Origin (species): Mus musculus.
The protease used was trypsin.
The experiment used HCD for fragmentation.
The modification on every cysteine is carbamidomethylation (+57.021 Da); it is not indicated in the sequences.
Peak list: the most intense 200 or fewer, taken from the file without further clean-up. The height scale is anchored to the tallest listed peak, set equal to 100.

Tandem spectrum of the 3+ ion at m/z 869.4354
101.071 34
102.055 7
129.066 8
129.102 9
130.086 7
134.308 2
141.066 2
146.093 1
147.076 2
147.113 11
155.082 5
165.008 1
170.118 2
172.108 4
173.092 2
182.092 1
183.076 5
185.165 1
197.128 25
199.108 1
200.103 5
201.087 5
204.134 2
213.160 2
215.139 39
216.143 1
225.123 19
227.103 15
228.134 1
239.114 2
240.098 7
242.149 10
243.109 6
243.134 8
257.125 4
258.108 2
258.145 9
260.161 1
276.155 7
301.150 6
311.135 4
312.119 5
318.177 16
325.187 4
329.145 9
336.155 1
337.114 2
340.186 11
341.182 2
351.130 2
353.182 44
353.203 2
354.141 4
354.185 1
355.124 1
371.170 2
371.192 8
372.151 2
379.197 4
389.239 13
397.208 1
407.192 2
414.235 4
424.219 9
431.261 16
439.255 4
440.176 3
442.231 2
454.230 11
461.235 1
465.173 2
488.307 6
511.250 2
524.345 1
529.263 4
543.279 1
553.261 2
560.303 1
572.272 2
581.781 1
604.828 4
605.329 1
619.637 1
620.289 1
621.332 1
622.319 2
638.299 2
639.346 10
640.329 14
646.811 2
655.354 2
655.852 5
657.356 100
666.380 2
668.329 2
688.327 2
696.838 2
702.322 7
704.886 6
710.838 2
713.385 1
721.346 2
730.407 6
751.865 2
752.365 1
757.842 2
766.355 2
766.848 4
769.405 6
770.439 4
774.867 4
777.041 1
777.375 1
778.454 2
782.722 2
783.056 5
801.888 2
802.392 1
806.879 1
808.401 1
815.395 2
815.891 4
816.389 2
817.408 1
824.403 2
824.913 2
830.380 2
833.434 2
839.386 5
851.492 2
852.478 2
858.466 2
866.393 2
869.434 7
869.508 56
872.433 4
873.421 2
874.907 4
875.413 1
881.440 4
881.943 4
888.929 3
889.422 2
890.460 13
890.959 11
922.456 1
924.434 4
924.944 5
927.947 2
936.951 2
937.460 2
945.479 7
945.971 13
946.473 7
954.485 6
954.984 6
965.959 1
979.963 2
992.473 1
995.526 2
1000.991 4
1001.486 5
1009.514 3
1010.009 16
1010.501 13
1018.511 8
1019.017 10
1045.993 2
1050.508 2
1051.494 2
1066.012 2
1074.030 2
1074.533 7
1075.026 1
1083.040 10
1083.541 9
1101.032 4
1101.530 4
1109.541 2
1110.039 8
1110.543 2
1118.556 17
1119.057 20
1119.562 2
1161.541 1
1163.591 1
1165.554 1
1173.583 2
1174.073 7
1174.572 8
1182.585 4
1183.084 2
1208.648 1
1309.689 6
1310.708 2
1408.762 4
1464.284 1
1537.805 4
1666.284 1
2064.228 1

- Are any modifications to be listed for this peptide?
  No.

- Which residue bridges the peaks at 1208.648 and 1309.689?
  The residue mass of threonine (T) is 101.048, which matches the gap of 101.041.

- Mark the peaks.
  imm. Q 101.07, a1 102.06, y1-H2O 129.10, y1-NH3 130.09, y1 147.11, internal QA-CO 172.11, internal AE-CO 173.09, internal AE-H2O 183.08, internal VL-CO 185.17, internal QA 200.10, internal AE 201.09, internal VL 213.16, a2 215.14, a2 M+1 216.14, b2-H2O 225.12, internal QV 228.13, internal EQ-H2O 240.10, internal LQ 242.15, internal QN 243.11, b2 243.13, internal QQ 257.13, internal EQ 258.11, y2-H2O 258.15, y2 276.16, internal QAE-H2O 311.14, internal QAE 329.15, b3-H2O 353.18, internal NQE-H2O 354.14, b3-H2O M+1 354.19, internal QQN 371.17, b3 371.19, internal NQE 372.15, y3 389.24, a4 414.24, b4-H2O 424.22, b4 442.23, y4 488.31, b5-H2O 553.26, y10++ 604.83, y10++ M+1 605.33, y11++ 655.35, y12++ 704.89, y6-NH3 713.39, y6 730.41, y13++ 769.41, y14++ 833.43, y7 858.47, parent+++ 869.43, y15++ 890.46, y15++ M+1 890.96, y16-H2O++ 945.48, y16-NH3++ 945.97, y16-NH3++ M+1 946.47, y16++ 954.49, y16++ M+1 954.98, y8 995.53, y17-H2O++ 1009.51, y17-NH3++ 1010.01, y17++ 1018.51, y17++ M+1 1019.02, y18-H2O++ 1074.03, y18-NH3++ 1074.53, y18-NH3++ M+1 1075.03, y18++ 1083.04, y18++ M+1 1083.54, b19++ 1109.54, y19-NH3++ 1110.04, y19-NH3++ M+1 1110.54, y19++ 1118.56, y19++ M+1 1119.06, y19++ M+2 1119.56, y20-H2O++ 1173.58, y20-NH3++ 1174.07, y20-NH3++ M+1 1174.57, y20++ 1182.59, y20++ M+1 1183.08, y10 1208.65, y11 1309.69, y12 1408.76, y13 1537.81

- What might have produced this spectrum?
  ELQAEQQNQEVTGRHQNQVLEK
Match confidence: confident

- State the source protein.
  Cingulin (Cgn, A0A5F8MPT6), residues 632 to 653.